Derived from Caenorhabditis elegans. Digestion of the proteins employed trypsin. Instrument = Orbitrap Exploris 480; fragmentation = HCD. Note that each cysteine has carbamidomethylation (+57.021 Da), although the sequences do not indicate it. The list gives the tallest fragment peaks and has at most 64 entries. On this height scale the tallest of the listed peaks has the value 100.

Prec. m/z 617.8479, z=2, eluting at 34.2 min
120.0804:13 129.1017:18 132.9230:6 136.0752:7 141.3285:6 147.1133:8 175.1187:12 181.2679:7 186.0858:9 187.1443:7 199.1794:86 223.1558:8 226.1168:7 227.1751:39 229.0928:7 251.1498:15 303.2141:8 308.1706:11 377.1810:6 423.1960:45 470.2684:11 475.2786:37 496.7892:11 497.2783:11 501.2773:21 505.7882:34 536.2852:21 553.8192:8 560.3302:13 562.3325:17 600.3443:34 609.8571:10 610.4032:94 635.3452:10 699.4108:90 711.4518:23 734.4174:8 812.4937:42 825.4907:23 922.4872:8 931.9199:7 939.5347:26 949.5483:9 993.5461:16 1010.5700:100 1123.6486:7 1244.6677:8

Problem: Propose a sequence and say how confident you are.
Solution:
1. DGIHIVVATPGR: 0.99

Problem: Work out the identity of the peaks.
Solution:
175.1187,y1
501.2773,y5
600.3443,y6
699.4108,y7
812.4937,y8
949.5483,y9
475.2786,y9(2+)
560.3302,y11(2+)
423.1960,b4
536.2852,b5
635.3452,b6
734.4174,b7
308.1706,int GIH